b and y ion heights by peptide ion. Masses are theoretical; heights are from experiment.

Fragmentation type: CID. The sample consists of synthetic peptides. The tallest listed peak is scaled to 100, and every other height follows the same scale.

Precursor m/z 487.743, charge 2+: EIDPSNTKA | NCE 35
218.150   12 y2+
243.134   12 b2+
309.166   100 y6++
319.198   39 y3+
358.161   8 b3+
366.680   49 y7++
423.222   2 y8++
433.241   14 y4+
443.219   6 b8++
455.214   4 b4+
520.273   12 y5+
617.325   84 y6+
732.352   51 y7+
757.336   4 b7+

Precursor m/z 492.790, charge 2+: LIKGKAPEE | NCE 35
227.175   11 b2+
287.148   9 y5++
306.216   2 b6++
355.270   2 b3+
374.156   11 y3+
379.706   82 y7++
412.292   2 b4+
419.263   13 b8++
436.248   100 y8++
445.193   6 y4+
540.387   3 b5+
573.288   2 y5+
611.424   10 b6+
630.309   39 y6+
758.404   46 y7+
837.519   2 b8+

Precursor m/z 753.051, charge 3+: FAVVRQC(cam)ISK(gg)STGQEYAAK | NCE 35
218.150   2 y2+
219.113   5 b2+
287.179   2 b5++
289.187   6 y3+
318.181   12 b3+
351.208   2 b6++
355.179   5 y6++
383.690   2 y7++
417.250   13 b4+
431.224   8 b7++
434.214   3 y8++
452.250   17 y4+
477.730   4 y9++
487.766   8 b8++
531.282   8 b9++
573.351   23 b5+
581.293   18 y5+
598.799   32 y10++
642.315   44 y11++
652.351   27 b10++
695.867   29 b11++
698.857   24 y12++
701.409   27 b6+
709.352   34 y6+
746.390   2 b12++
766.373   54 y7+
774.901   7 b13++
778.872   6 y13++
838.930   9 b14++
842.902   5 y14++
861.440   23 b7+
867.421   56 y8+
903.452   18 b15++
920.952   38 y15++
954.453   100 y9+
970.486   71 y16++
974.524   87 b8+
984.983   10 b16++
1020.021   65 y17++
1055.539   18 y18++
1061.556   31 b9+
1196.591   8 y10+
1283.623   15 y11+
1303.694   4 b10+